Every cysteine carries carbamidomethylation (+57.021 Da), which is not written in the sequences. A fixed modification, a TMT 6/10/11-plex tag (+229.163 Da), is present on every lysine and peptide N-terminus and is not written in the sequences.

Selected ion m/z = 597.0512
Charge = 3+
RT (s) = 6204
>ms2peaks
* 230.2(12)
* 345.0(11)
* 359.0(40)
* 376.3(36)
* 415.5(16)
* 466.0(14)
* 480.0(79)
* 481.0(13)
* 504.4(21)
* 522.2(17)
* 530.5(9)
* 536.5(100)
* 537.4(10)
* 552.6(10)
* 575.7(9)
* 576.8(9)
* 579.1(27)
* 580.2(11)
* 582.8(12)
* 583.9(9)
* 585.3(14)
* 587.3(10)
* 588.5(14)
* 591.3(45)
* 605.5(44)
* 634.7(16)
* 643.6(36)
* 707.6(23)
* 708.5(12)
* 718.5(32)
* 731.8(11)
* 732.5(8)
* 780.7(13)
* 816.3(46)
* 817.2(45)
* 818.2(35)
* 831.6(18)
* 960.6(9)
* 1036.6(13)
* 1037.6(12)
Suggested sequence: KEIEILTQK (confidence 0.99)
PTMs: only the fixed ones; Formula: C73[13C]12H148N15[15N]3O22; Mass error: -0.6 ppm; Matched intensity: 57%; Bonds covered: 7 of 8; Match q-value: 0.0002; Protein's organism: Homo sapiens; Stretches of unproven order: K1-E2
Ion assignments:
b5^2	536.5
b4^2	480.0
parent-18^3	591.3
y3	605.5
b2^2	359.0
y1	376.3
b7^2	643.6
y4	718.5
b8^2	707.6
y2	504.4
y5	831.6
b3^2	415.5
b7-18^2	634.7
y3-17	588.5
y6	960.6

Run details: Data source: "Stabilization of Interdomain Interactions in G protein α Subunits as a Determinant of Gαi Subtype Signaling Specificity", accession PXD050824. The sample was sourced from Homo sapiens. The protease used was trypsin. MS/MS on Orbitrap Fusion, fragmentation by CID. Fragment tolerance: 0.5 m/z.